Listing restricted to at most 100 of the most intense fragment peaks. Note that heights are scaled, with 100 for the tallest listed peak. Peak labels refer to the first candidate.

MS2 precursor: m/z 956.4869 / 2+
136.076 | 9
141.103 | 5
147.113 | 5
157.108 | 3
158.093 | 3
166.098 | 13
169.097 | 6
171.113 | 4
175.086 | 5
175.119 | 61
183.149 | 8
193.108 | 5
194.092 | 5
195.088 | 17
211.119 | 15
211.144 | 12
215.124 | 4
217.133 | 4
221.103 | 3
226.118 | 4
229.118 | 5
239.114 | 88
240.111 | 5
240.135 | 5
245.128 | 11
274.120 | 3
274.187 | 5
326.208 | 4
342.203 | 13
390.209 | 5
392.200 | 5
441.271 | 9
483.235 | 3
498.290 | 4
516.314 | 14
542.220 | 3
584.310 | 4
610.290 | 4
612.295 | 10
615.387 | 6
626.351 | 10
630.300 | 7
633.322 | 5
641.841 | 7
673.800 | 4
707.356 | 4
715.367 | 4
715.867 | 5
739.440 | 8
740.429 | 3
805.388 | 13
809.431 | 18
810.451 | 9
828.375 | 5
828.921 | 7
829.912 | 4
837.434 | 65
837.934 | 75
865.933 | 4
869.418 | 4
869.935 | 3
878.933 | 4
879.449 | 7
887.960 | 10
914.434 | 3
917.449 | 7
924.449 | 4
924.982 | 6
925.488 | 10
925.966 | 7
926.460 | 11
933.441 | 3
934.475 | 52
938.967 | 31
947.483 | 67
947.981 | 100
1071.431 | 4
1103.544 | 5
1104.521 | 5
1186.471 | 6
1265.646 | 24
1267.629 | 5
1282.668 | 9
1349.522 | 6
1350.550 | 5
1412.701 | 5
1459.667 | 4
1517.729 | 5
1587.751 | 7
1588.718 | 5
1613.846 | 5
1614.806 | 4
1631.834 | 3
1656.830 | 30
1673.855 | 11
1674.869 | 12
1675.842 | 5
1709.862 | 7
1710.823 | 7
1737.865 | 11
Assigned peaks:
| m/z | ion |
|---|---|
| 175.12 | y1 |
| 274.19 | y2 |
| 809.43 | y6 |
| 1282.67 | y10 |
| 641.84 | y10^2+ |
| 715.37 | y11^2+ |
| 1673.86 | y13 |
| 837.43 | y13^2+ |
| 887.96 | y14^2+ |
| 239.11 | b2 |
| 483.24 | b4 |
| 630.30 | b5 |
| 1103.54 | b9 |
| 1737.87 | b14 |
| 869.42 | b14^2+ |
| 157.11 | y1-H2O |
| 158.09 | y1-NH3 |
| 1265.65 | y10-NH3 |
| 633.32 | y10-NH3^2+ |
| 1412.70 | y11-NH3 |
| 1656.83 | y13-NH3 |
| 828.92 | y13-NH3^2+ |
| 879.45 | y14-NH3^2+ |
| 221.10 | b2-H2O |
| 612.30 | b5-H2O |
| 211.12 | a2 |
| 1709.86 | a14 |
| 947.48 | parent-H2O^2+ |
| 947.98 | parent-NH3^2+ |
| 217.13 | internal PF-CO |
| 226.12 | internal PQ |
| 245.13 | internal PF |
| 392.20 | internal PFF |
| 136.08 | Imm-Y |
| 715.87 | y11^2+ isotope |
| 837.93 | y13^2+ isotope |
| 1674.87 | y13 isotope |
ID: HTPFFPGYRPQFYVR
How sure: firm, 99%
Mass error: +0.6 ppm | Observed mass: 1910.959 Da | Order taken from the database: P3-F4, P6-R9, P10-Y13

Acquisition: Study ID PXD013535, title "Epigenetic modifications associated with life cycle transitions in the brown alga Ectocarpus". Origin (species): Ectocarpus siliculosus. Experimental condition: strain: Ec32; material: histones from isolated nuclei; extract: acid-extracted histones, SDS-PAGE gel band, protease digest. Cleaved with trypsin. Peptides were fragmented with HCD and the spectra were recorded on Q Exactive HF-X.